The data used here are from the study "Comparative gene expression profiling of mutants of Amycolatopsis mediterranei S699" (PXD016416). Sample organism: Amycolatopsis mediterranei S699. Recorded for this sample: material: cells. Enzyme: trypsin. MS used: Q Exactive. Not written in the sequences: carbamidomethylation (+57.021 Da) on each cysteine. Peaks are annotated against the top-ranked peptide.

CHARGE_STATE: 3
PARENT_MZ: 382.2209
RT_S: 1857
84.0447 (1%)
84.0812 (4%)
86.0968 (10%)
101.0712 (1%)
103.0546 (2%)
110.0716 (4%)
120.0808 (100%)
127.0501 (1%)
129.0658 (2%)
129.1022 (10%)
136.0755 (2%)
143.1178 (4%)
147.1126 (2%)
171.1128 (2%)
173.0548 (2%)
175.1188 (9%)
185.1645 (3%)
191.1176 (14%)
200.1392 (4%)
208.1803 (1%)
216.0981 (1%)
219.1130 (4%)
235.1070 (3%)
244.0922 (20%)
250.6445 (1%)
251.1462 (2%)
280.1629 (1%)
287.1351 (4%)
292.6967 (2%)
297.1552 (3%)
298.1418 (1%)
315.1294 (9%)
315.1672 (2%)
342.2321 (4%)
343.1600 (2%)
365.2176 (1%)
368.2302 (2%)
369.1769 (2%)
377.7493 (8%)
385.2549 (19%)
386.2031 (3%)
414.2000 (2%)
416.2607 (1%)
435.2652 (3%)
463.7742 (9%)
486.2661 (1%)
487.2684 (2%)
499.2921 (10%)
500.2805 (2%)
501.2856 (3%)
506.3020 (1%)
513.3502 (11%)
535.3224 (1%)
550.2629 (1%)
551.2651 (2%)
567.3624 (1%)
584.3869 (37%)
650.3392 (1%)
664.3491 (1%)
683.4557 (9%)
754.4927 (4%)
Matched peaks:
y1 175.1188
y3 385.2549
y4 513.3502
y5 584.3869
y5^2+ 292.6967
y6 683.4557
y6^2+ 342.2321
y7 754.4927
y7^2+ 377.7493
y8^2+ 435.2652
y9^2+ 463.7742
y10^2+ 499.2921
b2 219.1130
y3-NH3 368.2302
y5-NH3 567.3624
a2 191.1176
internal-AG-CO 101.0712
internal-AG 129.0658
internal-AV-CO 143.1178
internal-AV 171.1128
internal-GD 173.0548
internal-AK 200.1392
internal-AGD 244.0922
internal-AGDA 315.1294
internal-GDAV 343.1600
immonium K-NH3 84.0812
immonium L/I 86.0968
immonium F 120.0808
Best hit: FAGDAVAKPLR 99%
Modifications: none
Monoisotopic mass: 1143.6400 Da
Matched intensity: 81%
Backbone bonds with an ion: 9 of 10
Protein: DNA repair protein RecN (RAM_30900, A0A9R0UBF2)
Location: 151-161
Organism: Amycolatopsis mediterranei
Neutral mass: 1143.641 Da
Residues the ladder does not order: P9-L10